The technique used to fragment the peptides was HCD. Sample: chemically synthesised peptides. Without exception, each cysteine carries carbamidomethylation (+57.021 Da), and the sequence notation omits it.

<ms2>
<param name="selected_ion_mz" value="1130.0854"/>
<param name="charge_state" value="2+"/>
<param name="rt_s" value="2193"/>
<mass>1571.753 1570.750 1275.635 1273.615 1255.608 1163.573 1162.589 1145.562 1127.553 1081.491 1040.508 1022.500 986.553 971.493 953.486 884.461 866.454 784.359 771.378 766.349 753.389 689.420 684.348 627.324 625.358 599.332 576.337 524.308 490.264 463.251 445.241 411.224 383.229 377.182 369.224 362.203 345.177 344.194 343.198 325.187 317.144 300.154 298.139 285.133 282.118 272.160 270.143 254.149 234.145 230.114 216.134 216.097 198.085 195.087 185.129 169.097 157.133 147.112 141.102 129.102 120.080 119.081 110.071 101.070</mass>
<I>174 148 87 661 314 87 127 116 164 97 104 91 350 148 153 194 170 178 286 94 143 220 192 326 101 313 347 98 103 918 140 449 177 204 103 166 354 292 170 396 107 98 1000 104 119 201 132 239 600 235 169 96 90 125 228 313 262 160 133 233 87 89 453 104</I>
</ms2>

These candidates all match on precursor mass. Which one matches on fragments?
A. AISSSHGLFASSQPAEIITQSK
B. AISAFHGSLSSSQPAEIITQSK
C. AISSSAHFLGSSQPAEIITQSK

Option B: AISAFHGSLSSSQPAEIITQSK. In terms of matched b and y ions, the counts are 14 for A, 19 for B and 13 for C.

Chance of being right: 99%
Marked peaks:
mz,ion
101.070,immonium Q
110.071,immonium H
120.080,immonium F
129.102,y1-H2O
141.102,internal-PA-CO
147.112,y1
157.133,a2
169.097,internal-PA
185.129,b2
195.087,internal-HG
198.085,internal-SQ-H2O
216.097,internal-SQ
216.134,y2-H2O
230.114,internal-TQ
234.145,y2
254.149,b3-H2O
272.160,b3
282.118,internal-HGS
285.133,internal-FH
298.139,internal-PAE
317.144,internal-TQS
325.187,b4-H2O
343.198,b4
344.194,y3-H2O
345.177,y3-NH3
362.203,y3
411.224,internal-PAEI
445.241,y4-H2O
463.251,y4
490.264,b5
524.308,internal-PAEII
576.337,y5
599.332,a6
625.358,internal-PAEIIT
627.324,b6
684.348,b7
689.420,y6
771.378,b8
866.454,b9-H2O
884.461,b9
953.486,b10-H2O
971.493,b10
986.553,y9
1040.508,b11-H2O
1127.553,b12-H2O
1145.562,b12
1255.608,b13-H2O
1273.615,b13
1570.750,b16
1571.753,b16 isotope